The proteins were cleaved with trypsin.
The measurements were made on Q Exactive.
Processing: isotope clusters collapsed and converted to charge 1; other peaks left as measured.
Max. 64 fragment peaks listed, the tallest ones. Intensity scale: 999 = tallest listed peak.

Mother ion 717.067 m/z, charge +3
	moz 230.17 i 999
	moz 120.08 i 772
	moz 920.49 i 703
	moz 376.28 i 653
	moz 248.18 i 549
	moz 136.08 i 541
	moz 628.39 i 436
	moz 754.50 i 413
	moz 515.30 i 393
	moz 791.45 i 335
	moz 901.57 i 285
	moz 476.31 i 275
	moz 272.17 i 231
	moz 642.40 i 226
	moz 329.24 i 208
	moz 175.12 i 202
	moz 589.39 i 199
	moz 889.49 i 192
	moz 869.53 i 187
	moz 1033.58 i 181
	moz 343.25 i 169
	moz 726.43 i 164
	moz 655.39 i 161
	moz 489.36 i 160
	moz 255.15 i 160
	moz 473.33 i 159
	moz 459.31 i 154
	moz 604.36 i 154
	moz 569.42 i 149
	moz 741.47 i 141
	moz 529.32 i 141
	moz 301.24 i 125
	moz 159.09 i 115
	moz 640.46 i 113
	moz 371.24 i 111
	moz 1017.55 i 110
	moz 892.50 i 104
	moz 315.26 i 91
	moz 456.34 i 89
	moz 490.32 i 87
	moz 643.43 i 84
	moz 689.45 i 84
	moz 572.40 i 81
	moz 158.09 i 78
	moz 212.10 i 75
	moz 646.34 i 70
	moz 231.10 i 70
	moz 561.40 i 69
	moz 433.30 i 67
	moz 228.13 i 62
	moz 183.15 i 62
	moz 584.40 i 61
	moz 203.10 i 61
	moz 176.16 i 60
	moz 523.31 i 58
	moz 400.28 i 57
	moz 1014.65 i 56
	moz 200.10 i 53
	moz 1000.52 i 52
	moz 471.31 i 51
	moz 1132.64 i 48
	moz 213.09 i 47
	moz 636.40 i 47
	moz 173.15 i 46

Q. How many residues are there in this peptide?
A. It contains 17 residues.

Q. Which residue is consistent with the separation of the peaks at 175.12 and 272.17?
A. A residue mass of 97.05, that of proline (P), matches the observed gap of 97.05.

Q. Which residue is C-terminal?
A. That is arginine (R).

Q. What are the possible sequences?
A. [+229.1629]-VADLYELVQYAGNIVPR
Match probability: 99%

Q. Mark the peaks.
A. 136.08 Imm-Y, 158.09 y1-NH3, 175.12 y1, 230.17 whole tag, 255.15 y2-NH3, 272.17 y2, 301.24 a1, 329.24 b1, 371.24 y3, 400.28 b2, 515.30 b3, 628.39 b4, 655.39 y6, 726.43 y7, 791.45 b5, 889.49 y8, 892.50 a6, 920.49 b6, 1000.52 y9-NH3, 1017.55 y9, 1033.58 b7, 1132.64 b8

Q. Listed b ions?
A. b1, b2, b3, b4, b5, b6, b7 and b8.

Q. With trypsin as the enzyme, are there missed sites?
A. Missed cleavages: none.